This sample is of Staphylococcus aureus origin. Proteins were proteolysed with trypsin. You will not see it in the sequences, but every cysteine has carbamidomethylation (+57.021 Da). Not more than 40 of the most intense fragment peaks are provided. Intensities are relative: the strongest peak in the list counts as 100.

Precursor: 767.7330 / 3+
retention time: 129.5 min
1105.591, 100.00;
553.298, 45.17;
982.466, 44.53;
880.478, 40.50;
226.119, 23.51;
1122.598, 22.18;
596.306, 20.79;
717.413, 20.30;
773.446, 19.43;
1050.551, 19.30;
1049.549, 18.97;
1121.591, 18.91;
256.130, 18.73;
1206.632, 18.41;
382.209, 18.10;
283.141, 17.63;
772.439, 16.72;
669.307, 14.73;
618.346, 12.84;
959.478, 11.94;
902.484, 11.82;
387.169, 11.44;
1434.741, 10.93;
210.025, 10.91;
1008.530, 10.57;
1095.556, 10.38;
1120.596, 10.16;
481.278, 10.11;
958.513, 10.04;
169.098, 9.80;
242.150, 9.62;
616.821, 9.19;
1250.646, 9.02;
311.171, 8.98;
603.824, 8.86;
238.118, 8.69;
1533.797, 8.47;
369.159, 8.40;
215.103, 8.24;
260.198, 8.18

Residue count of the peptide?
Residues: 21.

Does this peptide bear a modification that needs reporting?
Negative.

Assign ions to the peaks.
260.198 y(2) +LK | 618.346 y(5) +DDK | 717.413 y(6) +V | 880.478 y(7) +Y | 1008.530 y(8) +Q | 1105.591 y(9) +P | 553.298 y(9)²⁺ | 1206.632 y(10) +T | 603.824 y(10)²⁺ | 1434.741 y(12) +DI | 1533.797 y(13) +V | 169.098 b(2) +AP | 256.130 b(3) +S | 387.169 b(4) +M | 669.307 b(7) +PNA | 982.466 b(10) +VVD | 1095.556 b(11) +I | 238.118 b(3)-H2O | 369.159 b(4)-H2O | 215.103 internal-VD | 226.119 internal-PQ | 283.141 internal-PNA | 382.209 internal-PNAV | 481.278 internal-PNAVV | 596.306 internal-PNAVVD

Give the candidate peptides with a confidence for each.
APSMPNAVVDITPQYVDDKLK (confidence 99%)

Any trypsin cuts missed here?
Missed cleavage count: 1; located after K19.

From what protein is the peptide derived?
ATP-dependent protease ATPase subunit HslU (hslU, P63796), residues 434 to 454.